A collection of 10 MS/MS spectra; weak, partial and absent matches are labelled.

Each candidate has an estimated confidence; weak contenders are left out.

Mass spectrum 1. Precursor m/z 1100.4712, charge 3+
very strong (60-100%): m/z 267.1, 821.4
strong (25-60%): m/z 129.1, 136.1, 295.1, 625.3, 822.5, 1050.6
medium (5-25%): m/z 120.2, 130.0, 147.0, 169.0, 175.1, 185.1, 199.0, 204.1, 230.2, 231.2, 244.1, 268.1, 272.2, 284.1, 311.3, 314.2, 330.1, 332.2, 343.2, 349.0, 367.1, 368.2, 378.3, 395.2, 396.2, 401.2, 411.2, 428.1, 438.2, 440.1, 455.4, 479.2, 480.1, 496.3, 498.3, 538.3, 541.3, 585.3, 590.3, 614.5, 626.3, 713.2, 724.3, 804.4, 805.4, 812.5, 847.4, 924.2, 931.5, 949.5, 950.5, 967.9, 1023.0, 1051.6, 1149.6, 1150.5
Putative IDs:
* FFTTGS(+79.97)DSESESSLS(+79.97)GEELVTKPVSGNYGK, probability 0.15
* FFTTGS(+79.97)DSESESS(+79.97)LSGEELVTKPVSGNYGK, probability 0.15
* FFTTGS(+79.97)DSESES(+79.97)SLSGEELVTKPVSGNYGK, probability 0.05
* something unlisted, probability 0.65
The peaks do not settle the modification site.
Observed mass: 3298.392 Da
Ion assignments (best match):
* 129.1 = y1-H2O
* 136.1 = Y immonium
* 147.0 = y1
* 204.1 = y2
* 267.1 = a2
* 295.1 = b2
* 367.1 = y3
* 396.2 = b3
* 411.2 = y8^2+
* 479.2 = b4-H2O
* 538.3 = y5
* 625.3 = y6
* 626.3 = y6 isotope
* 724.3 = y7
* 804.4 = y8-NH3
* 821.4 = y8
* 822.5 = y8 isotope
* 924.2 = y18-H3PO4^2+
* 931.5 = y9-H2O
* 949.5 = y9
* 950.5 = y9 isotope
* 1050.6 = y10
* 1051.6 = y10 isotope
* 1149.6 = y11
* 1150.5 = y11 isotope

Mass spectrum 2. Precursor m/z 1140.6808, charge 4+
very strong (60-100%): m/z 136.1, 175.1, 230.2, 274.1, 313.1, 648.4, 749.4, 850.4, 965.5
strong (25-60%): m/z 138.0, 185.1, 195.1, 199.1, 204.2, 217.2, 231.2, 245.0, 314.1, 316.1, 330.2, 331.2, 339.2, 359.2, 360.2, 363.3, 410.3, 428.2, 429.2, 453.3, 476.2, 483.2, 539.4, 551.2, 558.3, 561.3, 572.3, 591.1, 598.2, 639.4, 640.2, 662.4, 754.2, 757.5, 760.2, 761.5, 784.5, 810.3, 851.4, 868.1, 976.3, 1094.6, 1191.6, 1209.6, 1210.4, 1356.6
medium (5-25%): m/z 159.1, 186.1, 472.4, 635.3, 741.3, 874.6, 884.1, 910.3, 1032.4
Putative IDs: unknown
Observed mass: 4558.694 Da

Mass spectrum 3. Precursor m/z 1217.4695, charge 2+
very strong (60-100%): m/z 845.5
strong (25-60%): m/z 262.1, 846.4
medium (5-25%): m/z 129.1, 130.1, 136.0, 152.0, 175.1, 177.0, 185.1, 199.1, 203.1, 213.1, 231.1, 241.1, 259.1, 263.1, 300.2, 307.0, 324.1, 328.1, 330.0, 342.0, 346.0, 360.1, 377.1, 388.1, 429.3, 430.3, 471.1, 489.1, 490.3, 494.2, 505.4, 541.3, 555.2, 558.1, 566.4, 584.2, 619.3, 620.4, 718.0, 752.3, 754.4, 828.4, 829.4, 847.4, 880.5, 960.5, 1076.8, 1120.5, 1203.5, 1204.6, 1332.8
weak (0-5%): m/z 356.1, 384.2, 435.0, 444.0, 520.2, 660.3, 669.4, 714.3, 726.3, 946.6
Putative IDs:
* TEEESETES(+79.97)EGSVDPEELDSR, probability 0.50
* TEEESET(+79.97)ESEGSVDPEELDSR, probability 0.25
* TEEES(+79.97)ETESEGSVDPEELDSR, probability 0.20
The peaks do not settle the modification site.
Observed mass: 2432.924 Da
Ion assignments (best match):
* 175.1 = y1
* 203.1 = a2
* 213.1 = b2-H2O
* 231.1 = b2
* 262.1 = y2
* 342.0 = b3-H2O
* 360.1 = b3
* 377.1 = y3
* 471.1 = b4-H2O
* 489.1 = b4
* 490.3 = y4
* 619.3 = y5
* 828.4 = y7-NH3
* 829.4 = y7-NH3 isotope
* 845.5 = y7
* 846.4 = y7 isotope
* 960.5 = y8
* 1203.5 = y11
* 1204.6 = y11 isotope

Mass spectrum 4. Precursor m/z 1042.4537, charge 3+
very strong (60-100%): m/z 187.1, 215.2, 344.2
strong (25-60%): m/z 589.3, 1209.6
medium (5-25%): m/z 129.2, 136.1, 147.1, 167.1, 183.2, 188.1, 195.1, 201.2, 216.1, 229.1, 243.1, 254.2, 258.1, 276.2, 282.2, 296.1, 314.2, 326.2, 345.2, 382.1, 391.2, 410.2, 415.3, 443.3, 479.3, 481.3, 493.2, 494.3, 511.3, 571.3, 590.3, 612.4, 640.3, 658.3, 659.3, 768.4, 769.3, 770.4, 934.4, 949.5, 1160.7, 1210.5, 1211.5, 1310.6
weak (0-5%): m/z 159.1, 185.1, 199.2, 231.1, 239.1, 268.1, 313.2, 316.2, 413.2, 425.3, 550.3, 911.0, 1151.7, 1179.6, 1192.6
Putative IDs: not identified
Observed mass: 3124.339 Da

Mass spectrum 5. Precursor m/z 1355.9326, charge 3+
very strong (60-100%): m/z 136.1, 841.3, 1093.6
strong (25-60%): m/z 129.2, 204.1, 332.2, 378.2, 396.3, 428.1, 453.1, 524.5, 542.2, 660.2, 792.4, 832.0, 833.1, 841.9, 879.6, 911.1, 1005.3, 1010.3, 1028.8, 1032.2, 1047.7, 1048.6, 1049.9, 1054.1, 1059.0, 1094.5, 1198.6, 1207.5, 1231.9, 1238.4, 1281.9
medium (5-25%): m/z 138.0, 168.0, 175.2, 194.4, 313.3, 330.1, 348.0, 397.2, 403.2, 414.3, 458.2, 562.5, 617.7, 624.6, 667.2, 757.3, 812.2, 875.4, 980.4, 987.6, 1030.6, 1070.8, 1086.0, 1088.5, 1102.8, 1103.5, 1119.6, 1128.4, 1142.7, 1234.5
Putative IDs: unassigned
Observed mass: 4064.776 Da

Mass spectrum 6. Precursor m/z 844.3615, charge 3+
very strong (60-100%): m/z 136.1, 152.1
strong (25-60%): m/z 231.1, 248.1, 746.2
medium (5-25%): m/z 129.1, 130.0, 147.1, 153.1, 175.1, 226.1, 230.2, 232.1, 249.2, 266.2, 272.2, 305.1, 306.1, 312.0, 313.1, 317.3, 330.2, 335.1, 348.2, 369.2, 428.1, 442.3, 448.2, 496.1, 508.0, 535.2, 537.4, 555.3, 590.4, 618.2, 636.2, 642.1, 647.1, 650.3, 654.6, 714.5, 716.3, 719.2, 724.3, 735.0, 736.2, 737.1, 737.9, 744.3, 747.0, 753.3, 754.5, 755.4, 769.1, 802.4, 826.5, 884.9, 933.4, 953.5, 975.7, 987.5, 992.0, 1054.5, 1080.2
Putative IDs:
* KHS(+79.97)PGEITGPGGHFMT(+79.97)SDSSLTK, probability 0.55
* KHS(+79.97)PGEITGPGGHFMTS(+79.97)DSSLTK, probability 0.30
* KHS(+79.97)PGEIT(+79.97)GPGGHFMTSDSSLTK, probability 0.05
The peaks do not settle the modification site.
Observed mass: 2530.063 Da
Ion assignments (best match):
* 129.1 = y1-H2O
* 147.1 = y1
* 230.2 = y2-H2O
* 231.1 = y2-NH3
* 248.1 = y2
* 266.2 = b2
* 335.1 = b3-H3PO4
* 448.2 = y4
* 535.2 = y5
* 618.2 = b6-H3PO4 or y11-H3PO4^2+
* 650.3 = y6
* 716.3 = b6
* 987.5 = b9

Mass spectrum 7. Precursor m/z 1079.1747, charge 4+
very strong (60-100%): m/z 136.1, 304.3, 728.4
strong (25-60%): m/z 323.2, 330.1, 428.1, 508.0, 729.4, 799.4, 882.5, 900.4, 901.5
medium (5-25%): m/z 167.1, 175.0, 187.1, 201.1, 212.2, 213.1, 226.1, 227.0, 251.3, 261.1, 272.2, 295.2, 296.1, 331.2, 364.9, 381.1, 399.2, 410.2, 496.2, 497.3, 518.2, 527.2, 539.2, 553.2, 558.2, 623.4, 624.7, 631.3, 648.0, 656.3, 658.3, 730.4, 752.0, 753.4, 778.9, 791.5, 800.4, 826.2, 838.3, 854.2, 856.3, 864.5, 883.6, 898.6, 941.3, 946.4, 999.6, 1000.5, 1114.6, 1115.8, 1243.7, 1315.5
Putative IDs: unknown
Observed mass: 4312.670 Da

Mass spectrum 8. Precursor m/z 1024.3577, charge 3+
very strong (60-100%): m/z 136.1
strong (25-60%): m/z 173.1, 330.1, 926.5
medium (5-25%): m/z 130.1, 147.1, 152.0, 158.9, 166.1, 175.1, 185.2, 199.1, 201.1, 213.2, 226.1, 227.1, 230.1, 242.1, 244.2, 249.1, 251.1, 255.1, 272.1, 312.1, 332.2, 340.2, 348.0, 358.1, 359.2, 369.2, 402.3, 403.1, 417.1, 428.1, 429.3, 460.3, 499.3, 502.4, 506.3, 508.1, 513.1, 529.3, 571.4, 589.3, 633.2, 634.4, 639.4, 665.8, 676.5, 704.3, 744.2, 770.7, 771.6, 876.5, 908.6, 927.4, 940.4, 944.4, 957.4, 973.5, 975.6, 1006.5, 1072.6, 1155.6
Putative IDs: no peptide assigned
Observed mass: 3070.051 Da

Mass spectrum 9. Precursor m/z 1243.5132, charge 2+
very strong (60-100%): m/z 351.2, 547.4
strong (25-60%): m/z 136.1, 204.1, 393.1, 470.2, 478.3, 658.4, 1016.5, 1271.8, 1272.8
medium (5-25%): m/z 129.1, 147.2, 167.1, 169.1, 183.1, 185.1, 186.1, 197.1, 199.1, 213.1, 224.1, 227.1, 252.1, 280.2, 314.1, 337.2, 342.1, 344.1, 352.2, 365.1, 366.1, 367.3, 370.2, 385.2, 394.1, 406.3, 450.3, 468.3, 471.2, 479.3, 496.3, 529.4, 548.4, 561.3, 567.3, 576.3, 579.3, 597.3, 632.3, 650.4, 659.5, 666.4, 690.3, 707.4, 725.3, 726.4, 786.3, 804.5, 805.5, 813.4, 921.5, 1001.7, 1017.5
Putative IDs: unassigned
Observed mass: 2485.012 Da

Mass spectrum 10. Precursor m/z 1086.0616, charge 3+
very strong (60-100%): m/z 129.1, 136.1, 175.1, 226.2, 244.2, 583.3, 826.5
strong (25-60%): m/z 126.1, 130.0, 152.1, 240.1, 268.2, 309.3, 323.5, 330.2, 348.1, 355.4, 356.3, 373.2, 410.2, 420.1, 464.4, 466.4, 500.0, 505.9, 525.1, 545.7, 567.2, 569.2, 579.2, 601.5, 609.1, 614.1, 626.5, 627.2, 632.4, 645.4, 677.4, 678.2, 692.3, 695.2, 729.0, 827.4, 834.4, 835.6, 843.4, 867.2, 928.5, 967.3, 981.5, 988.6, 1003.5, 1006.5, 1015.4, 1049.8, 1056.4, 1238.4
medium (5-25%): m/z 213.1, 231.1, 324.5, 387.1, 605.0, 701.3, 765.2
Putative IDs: no reliable match
Observed mass: 3255.163 Da

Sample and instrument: Sample organism: Mus musculus. Analysis was carried out on Orbitrap Fusion Lumos. Expect fragment mass errors of up to 0.5 m/z.